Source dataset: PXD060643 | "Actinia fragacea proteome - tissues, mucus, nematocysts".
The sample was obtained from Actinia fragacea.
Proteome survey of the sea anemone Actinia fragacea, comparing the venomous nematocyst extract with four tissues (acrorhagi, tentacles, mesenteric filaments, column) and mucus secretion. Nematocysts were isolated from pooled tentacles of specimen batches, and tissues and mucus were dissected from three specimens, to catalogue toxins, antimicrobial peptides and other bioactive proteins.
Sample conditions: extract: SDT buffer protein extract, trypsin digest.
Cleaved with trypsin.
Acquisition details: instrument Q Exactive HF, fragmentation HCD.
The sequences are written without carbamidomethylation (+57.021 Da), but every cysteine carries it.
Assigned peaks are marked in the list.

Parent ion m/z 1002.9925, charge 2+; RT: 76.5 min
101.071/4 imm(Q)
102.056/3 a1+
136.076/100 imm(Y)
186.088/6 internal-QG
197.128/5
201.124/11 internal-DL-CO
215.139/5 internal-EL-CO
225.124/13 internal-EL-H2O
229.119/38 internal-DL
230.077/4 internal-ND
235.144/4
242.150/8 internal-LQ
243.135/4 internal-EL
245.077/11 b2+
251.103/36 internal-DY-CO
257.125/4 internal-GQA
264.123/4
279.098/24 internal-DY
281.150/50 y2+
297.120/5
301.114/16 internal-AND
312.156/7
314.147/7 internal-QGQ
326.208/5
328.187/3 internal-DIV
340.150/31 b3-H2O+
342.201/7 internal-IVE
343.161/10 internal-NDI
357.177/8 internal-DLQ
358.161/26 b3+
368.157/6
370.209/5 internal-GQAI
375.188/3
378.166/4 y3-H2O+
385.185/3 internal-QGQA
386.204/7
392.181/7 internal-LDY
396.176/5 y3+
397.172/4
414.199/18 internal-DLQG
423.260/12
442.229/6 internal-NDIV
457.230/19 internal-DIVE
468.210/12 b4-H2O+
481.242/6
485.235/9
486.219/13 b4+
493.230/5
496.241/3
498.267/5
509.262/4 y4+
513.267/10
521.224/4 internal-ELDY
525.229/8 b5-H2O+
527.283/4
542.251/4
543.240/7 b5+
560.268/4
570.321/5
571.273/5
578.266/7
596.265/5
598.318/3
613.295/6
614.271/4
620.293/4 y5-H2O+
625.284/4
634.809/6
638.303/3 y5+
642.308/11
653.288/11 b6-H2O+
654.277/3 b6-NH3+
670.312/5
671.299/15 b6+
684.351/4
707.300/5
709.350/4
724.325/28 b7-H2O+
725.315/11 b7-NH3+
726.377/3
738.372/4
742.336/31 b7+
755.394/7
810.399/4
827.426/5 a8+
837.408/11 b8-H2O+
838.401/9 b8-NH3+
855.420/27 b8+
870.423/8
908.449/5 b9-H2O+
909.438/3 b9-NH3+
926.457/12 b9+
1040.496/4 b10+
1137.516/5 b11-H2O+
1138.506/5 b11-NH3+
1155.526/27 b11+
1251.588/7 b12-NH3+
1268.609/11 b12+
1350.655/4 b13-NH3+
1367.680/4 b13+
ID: EDLQGQAIANDIVELDYV
Estimated probability: 0.99
Molecular formula: C87H137N21O33 | Monoisotopic mass: 2003.9688 Da | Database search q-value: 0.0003 | Observed mass: 2003.970 Da | Residues the ladder does not order: E1-D2, Y17-V18